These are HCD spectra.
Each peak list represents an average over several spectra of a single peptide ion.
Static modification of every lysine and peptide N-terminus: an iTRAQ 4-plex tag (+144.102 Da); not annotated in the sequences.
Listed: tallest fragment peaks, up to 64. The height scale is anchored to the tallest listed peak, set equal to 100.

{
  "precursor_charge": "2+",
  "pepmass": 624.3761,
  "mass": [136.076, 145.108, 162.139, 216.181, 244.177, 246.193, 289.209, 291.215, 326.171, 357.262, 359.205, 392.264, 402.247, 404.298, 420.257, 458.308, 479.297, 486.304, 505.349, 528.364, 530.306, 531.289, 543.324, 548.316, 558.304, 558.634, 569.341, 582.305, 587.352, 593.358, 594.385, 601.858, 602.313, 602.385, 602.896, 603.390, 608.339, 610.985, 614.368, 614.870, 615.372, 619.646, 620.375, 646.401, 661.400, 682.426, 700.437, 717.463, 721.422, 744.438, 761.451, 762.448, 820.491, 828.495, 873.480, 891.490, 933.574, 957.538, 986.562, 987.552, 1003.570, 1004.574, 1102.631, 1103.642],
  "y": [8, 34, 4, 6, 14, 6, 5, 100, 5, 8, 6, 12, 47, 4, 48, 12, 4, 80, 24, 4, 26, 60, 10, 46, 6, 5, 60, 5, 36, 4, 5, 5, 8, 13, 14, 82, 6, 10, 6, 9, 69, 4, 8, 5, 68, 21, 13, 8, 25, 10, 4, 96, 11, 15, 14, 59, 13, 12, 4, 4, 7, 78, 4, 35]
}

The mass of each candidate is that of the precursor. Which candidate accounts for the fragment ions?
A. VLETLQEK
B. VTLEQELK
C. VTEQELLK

A fits best.

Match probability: 99%
Marked peaks: 291.215 [y_1]; 762.448 [y_5]; 486.304 [b_3]; 1004.574 [y_7]; 615.372 [precursor-18^2]; 661.400 [y_4]; 569.341 [b_4-18]; 531.289 [y_3-17]; 891.490 [y_6]; 420.257 [y_2]; 402.247 [y_2-18]; 548.316 [y_3]; 587.352 [b_4]; 145.108 [tag ion]; 530.306 [y_3-18]; 682.426 [b_5-18]; 828.495 [b_6]; 244.177 [b_1]; 873.480 [y_6-18]; 700.437 [b_5]; 957.538 [b_7]; 458.308 [a_3]; 744.438 [y_5-18]; 357.262 [b_2]; 216.181 [a_1]; 987.552 [y_7-17]; 986.562 [y_7-18]